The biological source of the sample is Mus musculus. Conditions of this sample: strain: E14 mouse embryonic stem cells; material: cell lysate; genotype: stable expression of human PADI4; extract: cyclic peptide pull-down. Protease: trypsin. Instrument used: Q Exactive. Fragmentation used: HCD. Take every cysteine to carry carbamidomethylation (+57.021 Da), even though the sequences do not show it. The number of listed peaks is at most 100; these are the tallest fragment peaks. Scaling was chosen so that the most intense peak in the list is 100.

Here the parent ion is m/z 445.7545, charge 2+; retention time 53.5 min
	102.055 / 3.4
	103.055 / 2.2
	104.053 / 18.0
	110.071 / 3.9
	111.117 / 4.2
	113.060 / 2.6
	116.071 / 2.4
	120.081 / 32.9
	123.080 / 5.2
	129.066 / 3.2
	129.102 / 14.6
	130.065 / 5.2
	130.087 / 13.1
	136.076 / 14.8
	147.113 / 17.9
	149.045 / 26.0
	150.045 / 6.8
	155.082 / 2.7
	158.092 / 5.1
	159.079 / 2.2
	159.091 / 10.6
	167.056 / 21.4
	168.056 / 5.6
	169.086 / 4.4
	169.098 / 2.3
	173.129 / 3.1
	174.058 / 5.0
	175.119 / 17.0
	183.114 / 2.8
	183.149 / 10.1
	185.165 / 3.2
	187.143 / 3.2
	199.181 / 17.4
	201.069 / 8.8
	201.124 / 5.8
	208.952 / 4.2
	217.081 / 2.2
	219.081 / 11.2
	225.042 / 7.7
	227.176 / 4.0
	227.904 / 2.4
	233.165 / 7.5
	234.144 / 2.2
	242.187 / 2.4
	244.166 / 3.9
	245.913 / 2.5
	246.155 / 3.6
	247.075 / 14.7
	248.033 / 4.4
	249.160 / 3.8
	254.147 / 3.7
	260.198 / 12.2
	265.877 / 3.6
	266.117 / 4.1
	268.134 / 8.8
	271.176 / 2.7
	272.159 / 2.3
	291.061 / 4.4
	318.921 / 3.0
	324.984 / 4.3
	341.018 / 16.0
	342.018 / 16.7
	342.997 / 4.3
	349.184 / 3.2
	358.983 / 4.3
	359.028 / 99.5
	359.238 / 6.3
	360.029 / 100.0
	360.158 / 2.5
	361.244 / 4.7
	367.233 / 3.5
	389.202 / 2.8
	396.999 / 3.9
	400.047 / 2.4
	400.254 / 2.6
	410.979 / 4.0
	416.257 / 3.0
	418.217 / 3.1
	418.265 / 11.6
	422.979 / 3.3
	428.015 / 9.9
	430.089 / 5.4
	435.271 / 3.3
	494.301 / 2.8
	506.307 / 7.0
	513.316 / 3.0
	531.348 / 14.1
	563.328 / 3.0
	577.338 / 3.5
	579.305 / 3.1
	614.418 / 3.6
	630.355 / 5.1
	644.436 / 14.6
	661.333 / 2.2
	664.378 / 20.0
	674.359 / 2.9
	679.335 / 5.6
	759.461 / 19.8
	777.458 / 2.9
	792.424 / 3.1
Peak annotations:
immonium M: 104.053
y1-H2O: 129.102
y1-NH3: 130.087
y1: 147.113
y4-NH3²⁺: 201.124
a2: 219.081
y2-H2O: 242.187
b2: 247.075
y2: 260.198
b3: 360.158
y3: 361.244
y4-H2O: 400.254
y4: 418.265
y5: 531.348
y6: 644.436
y7: 759.461
Hits:
1) MDILGTLK 0.99
Molecular formula: C39H71N9O12S; Calculated mass: 889.4943 Da; Bonds covered: 7 of 7; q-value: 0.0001; Source protein: Paladin (Pald1, P70261); Residues: 112-119